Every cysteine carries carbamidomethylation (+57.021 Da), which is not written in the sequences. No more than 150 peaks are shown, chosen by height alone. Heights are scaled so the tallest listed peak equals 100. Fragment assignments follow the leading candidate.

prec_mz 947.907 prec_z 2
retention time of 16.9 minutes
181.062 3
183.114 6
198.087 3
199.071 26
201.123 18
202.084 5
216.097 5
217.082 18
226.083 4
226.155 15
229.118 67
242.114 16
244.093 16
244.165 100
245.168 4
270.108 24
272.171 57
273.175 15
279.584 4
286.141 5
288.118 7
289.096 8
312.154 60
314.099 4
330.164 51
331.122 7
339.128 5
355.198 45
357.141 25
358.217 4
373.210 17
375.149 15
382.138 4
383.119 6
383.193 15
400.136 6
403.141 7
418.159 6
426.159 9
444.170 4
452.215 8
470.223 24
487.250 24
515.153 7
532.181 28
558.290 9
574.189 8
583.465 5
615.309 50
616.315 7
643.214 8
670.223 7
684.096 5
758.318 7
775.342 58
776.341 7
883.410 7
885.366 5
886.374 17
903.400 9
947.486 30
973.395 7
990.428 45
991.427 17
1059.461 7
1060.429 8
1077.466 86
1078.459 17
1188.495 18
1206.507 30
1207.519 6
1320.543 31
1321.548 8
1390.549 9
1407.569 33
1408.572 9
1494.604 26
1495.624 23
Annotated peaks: 244.165 = y2 +PK; 373.210 = y3 +E; 487.250 = y4 +N; 558.290 = y5 +A; 615.309 = y6 +G; 775.342 = y7 +C; 903.400 = y8 +Q; 990.428 = y9 +S; 1077.466 = y10 +S; 1206.507 = y11 +E; 1320.543 = y12 +N; 1407.569 = y13 +S; 1494.604 = y14 +S; 229.118 = b2 +ID; 330.164 = b3 +T; 226.155 = y2-H2O; 355.198 = y3-H2O; 758.318 = y7-NH3; 886.374 = y8-NH3; 973.395 = y9-NH3; 1059.461 = y10-H2O; 1060.429 = y10-NH3; 1188.495 = y11-H2O; 312.154 = b3-H2O; 383.193 = b4-H2O; 470.223 = b5-H2O; 1390.549 = b14-H2O; 201.123 = a2; 198.087 = SQ-H2O internal; 199.071 = DT-H2O internal; 202.084 = SN internal; 216.097 = SQ internal; 217.082 = DT internal; 226.083 = NE-H2O internal; 244.093 = NE internal; 270.108 = DTA-H2O internal; 288.118 = DTA internal; 289.096 = QC internal; 331.122 = SNE internal; 375.149 = DTAS internal; 403.141 = CGAN internal; 418.159 = SSNE internal; 245.168 = y2+i; 616.315 = y6+i; 776.341 = y7+i; 991.427 = y9+i; 1207.519 = y11+i; 1321.548 = y12+i; 1408.572 = y13+i
Putative peptide: IDTASSNESSQCGANEPK, 99%
Theoretical neutral mass: 1893.8010 Da
Explained intensity: 77%
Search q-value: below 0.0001
From protein: Uncharacterized protein (LMXM_31_0350, E9B2F6)
Location: 389-406
Species: Leishmania mexicana
Residues the ladder does not order: I1-D2, P17-K18

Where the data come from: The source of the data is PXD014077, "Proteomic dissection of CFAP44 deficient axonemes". Sample source (organism): Leishmania mexicana MHOM/GT/2001/U1103. Experimental condition: strain: MHOM/GT/2001/U1103 Cas9 T7; material: flagellar skeletons (axonemes) of promastigotes; genotype: parental (Cas9 T7); extract: detergent- and salt-insoluble flagellar skeleton fraction. For digestion, trypsin was used. These are HCD spectra acquired on Q Exactive.